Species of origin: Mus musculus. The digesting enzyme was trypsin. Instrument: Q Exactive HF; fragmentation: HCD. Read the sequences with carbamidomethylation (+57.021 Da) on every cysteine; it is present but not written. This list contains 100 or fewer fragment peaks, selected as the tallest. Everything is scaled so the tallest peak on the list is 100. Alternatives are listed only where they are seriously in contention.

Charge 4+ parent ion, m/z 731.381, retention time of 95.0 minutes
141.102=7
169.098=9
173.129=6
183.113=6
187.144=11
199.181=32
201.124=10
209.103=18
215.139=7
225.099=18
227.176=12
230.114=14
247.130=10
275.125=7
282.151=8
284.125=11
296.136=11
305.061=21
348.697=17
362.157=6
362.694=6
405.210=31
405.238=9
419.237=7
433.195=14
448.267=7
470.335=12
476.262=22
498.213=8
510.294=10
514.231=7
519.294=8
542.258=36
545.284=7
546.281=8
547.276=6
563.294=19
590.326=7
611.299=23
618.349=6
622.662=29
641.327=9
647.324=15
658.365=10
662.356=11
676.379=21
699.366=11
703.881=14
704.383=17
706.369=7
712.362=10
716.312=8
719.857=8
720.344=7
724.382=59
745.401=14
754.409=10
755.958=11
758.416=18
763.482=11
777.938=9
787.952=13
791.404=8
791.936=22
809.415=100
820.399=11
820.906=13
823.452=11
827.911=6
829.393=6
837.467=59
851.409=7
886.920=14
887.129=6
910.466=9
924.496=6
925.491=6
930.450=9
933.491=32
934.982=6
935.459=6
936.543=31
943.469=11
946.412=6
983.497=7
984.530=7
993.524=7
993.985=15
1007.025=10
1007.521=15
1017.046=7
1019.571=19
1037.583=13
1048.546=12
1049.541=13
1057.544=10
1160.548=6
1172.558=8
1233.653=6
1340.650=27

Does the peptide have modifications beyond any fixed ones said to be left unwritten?
The answer is no.

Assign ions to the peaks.
247.130: y2 +LD, 542.258: y5 +HAS, 641.327: y6 +V, 712.362: y7 +A, 809.415: y8 +P, 405.210: y8 2+, 910.466: y9 +T, 1057.544: y10 +F, 1172.558: y11 +D, 1340.650: y13 +PA, 851.409: y16 2+ +SHH, 886.920: y17 2+ +A, 943.469: y18 2+ +L, 993.985: y19 2+ +T, 227.176: b2 +LL, 611.299: b5 +SHC, 724.382: b6 +L, 362.694: b6 2+, 837.467: b7 +L, 419.237: b7 2+, 936.543: b8 +V, 1037.583: b9 +T, 519.294: b9 2+, 791.936: b14 2+, 933.491: b17 2+ +PAD, 622.662: b17 3+, 1007.025: b18 2+ +F, 791.404: y8-H2O, 706.369: b6-H2O, 1019.571: b9-H2O, 510.294: b9-H2O 2+, 1048.546: b19-H2O 2+, 199.181: a2, 141.102: internal-PA-CO, 169.098: internal-PA, 173.129: internal-LS-CO, 183.113: internal-LS-H2O, 187.144: internal-TL-CO, 201.124: internal-LS, 209.103: internal-HA, 215.139: internal-TL, 225.099: internal-SH, 275.125: internal-HH, 284.125: internal-PAD, 296.136: internal-ASH, 362.157: internal-SHH, 433.195: internal-ASHH, 476.262: internal-PAVHA, 498.213: internal-LSHC, 563.294: internal-PAVHAS, 1007.521: b18 2+ isotope

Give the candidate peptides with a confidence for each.
1) LLSHCLLVTLASHHPADFTPAVHASLD 99%

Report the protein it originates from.
Hemoglobin subunit alpha (Hba, P01942), residues 101 to 127; it is shared, with other genes numbering 5.